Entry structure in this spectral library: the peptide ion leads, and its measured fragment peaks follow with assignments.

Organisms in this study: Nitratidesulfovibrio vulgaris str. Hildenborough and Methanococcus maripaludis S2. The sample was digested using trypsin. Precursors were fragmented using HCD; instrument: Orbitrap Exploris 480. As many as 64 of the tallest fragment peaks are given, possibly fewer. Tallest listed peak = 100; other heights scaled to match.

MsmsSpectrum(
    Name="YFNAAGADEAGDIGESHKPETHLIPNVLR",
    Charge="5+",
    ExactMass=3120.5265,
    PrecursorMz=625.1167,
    peak_mz=[102.055, 120.081, 129.066, 129.103, 136.076, 158.093, 175.119, 186.088, 187.072, 217.082, 244.094, 245.077, 257.125, 283.145, 299.688, 311.139, 315.130, 316.114, 355.126, 373.137, 425.183, 426.179, 481.303, 496.220, 522.232, 531.828, 539.260, 558.777, 567.257, 579.253, 598.371, 598.651, 607.252, 609.670, 615.318, 644.892, 647.367, 671.858, 678.283, 685.706, 687.358, 701.346, 704.715, 708.922, 711.454, 728.393, 736.863, 737.363, 757.886, 765.406, 771.408, 777.452, 793.393, 793.912, 809.753, 810.347, 820.969, 824.546, 852.446, 885.492, 914.002, 939.383, 1056.574, 1288.743],
    RelativeIntensity=[27, 10, 8, 7, 26, 7, 7, 9, 6, 9, 20, 27, 6, 25, 9, 11, 6, 7, 8, 6, 15, 6, 10, 18, 7, 12, 11, 8, 13, 6, 100, 8, 13, 28, 15, 16, 31, 6, 10, 16, 6, 14, 90, 12, 31, 55, 8, 9, 14, 10, 15, 7, 8, 6, 16, 17, 12, 25, 8, 6, 32, 11, 7, 14],
    ion=["immonium E", "immonium F", "int AG", "", "immonium Y", "y1-NH3", "y1", "int NA", "int AD", "int ES", "int GAD", "int DE", "int NAA", "a2", "y5(2+)", "b2", "int AGAD", "int ADE", "", "int GADE", "b3", "", "y8(2+)", "b4", "", "y9(2+)", "a5", "", "b5", "", "y5", "", "b6-NH3", "y16(3+)", "", "", "y17(3+)", "", "b7-NH3", "y18(3+)", "", "", "y19(3+)", "y12(2+)", "y6", "y20(3+)", "", "", "", "", "y21(3+)", "y13(2+)", "", "", "y22(3+)", "b8", "y14(2+)", "y7", "y24(3+)", "y15(2+)", "y16(2+)", "b9", "y19(2+)", "y11"]
)
ID confidence: near certain

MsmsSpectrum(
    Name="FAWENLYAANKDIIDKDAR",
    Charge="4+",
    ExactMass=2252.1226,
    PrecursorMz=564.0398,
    peak_mz=[120.081, 129.102, 130.066, 132.082, 136.076, 147.114, 159.092, 170.061, 175.119, 187.088, 191.118, 200.141, 219.113, 230.130, 233.166, 235.108, 244.094, 246.157, 258.124, 261.160, 263.103, 272.174, 288.136, 299.103, 316.130, 361.184, 376.187, 413.145, 430.172, 489.281, 505.255, 508.253, 542.300, 594.325, 604.305, 610.990, 621.339, 629.845, 651.321, 656.855, 665.360, 673.341, 679.344, 717.391, 738.382, 746.895, 750.370, 751.381, 761.368, 765.365, 803.436, 830.475, 851.946, 860.459, 864.435, 865.412, 866.411, 916.479, 924.980, 940.475, 945.498, 946.515, 1012.480, 1013.484],
    RelativeIntensity=[100, 10, 5, 5, 23, 4, 30, 5, 6, 5, 34, 4, 14, 4, 32, 32, 5, 31, 7, 10, 16, 6, 5, 4, 9, 4, 6, 4, 6, 11, 10, 21, 4, 9, 14, 4, 12, 16, 4, 4, 34, 12, 9, 13, 5, 37, 9, 13, 4, 18, 9, 7, 4, 24, 18, 40, 70, 7, 21, 4, 12, 4, 4, 26],
    ion=["immonium F", "", "", "", "immonium Y", "", "immonium W", "", "y1", "", "a2", "", "b2", "int AW-CO", "", "int YA", "int EN", "y2", "int AW", "", "", "", "int WE-CO", "", "int WE", "y3", "", "", "int WEN", "y4", "", "", "", "y10(2+)", "y5", "", "", "y11(2+)", "", "y12-NH3(2+)", "y12(2+)", "", "", "y6", "y13-NH3(2+)", "y13(2+)", "", "", "b6", "", "y14(2+)", "y7", "y15-NH3(2+)", "y15(2+)", "", "", "", "", "y16(2+)", "", "y8", "", "", ""]
)
ID confidence: near certain

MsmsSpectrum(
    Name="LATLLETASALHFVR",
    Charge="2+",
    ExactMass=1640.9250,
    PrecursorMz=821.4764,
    peak_mz=[110.072, 120.081, 125.627, 129.103, 136.076, 157.134, 175.120, 185.129, 187.145, 199.181, 215.140, 221.129, 227.177, 241.157, 243.135, 249.125, 268.167, 274.189, 286.177, 328.225, 332.163, 350.181, 353.258, 356.220, 371.268, 381.251, 399.262, 421.258, 457.270, 484.352, 494.336, 501.280, 510.296, 512.346, 528.305, 558.317, 565.806, 611.345, 622.346, 623.382, 641.396, 671.403, 678.891, 682.377, 694.352, 720.409, 724.436, 729.412, 742.439, 812.468, 829.471, 882.501, 900.509, 983.538, 1000.017, 1001.557, 1107.082, 1112.584, 1130.600, 1134.550, 1225.680, 1243.684, 1356.770, 1457.827],
    RelativeIntensity=[5, 11, 3, 14, 6, 5, 11, 14, 11, 3, 12, 13, 5, 3, 5, 6, 26, 7, 34, 5, 4, 3, 7, 3, 10, 20, 19, 10, 4, 6, 6, 3, 5, 6, 5, 19, 3, 4, 8, 4, 3, 12, 6, 3, 4, 4, 3, 10, 16, 7, 40, 3, 37, 4, 4, 71, 4, 9, 100, 8, 5, 59, 10, 5],
    ion=["immonium H", "immonium F", "", "", "", "a2", "y1", "b2", "int TL-CO", "int LL-CO", "int TL", "", "int LL", "", "int LE", "", "b3-H2O", "y2", "b3", "int TLL", "", "", "", "int LLE", "a4", "b4-H2O", "b4", "y3", "int TLLE", "a5", "b5-H2O", "y9(2+)", "", "b5", "", "y4", "y10(2+)", "b12(2+)", "y11(2+)", "b6-H2O", "b6", "y5", "y12(2+)", "", "", "y13-H2O(2+)", "", "y13(2+)", "b7", "prec-H2O(2+)", "y7", "b9-H2O", "b9", "y9-H2O", "", "y9", "", "y10-H2O", "y10", "", "y11-H2O", "y11", "y12", "y13"]
)
ID confidence: near certain